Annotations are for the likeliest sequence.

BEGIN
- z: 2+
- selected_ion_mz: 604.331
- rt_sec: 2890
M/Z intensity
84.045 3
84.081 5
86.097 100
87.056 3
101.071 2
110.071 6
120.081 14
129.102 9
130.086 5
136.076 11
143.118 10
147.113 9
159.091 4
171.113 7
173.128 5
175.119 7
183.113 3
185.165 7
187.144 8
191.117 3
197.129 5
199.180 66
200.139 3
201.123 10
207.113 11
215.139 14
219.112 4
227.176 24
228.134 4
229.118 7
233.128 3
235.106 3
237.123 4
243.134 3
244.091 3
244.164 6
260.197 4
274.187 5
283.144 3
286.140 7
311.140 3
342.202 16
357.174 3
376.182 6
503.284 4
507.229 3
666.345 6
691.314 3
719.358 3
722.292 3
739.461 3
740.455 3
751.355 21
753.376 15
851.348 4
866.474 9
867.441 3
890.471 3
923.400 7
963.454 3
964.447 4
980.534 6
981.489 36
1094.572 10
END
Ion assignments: 84.045: immonium E-H2O, 84.081: immonium K-NH3, 86.097: immonium L/I, 87.056: immonium N, 129.102: y1-H2O, 130.086: y1-NH3, 136.076: immonium Y, 147.113: y1, 173.128: int(LS-CO), 183.113: int(LS-H2O), 199.180: a2, 201.123: int(LS), 215.139: int(EL-CO), 227.176: b2, 229.118: int(LD), 243.134: int(EL), 244.091: int(NE), 260.197: y2, 342.202: b3, 357.174: int(NEL), 503.284: y4, 666.345: y5, 753.376: y6, 981.489: y8, 1094.572: y9
Possible sequences:
#1 ILDLSYNELK (confidence 0.99)
Modified residues: none; Molecular formula: C55H90N12O18; Share of listed intensity explained: 64%; Bonds covered: 8 of 9; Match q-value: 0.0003; Organism: Psylliodes chrysocephalus

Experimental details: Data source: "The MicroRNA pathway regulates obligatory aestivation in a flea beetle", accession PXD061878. Sample origin: Psylliodes chrysocephalus. Experimental condition: material: whole body, adult females (pool of 4). Digest: trypsin. Instrument: Q Exactive; fragmentation: HCD.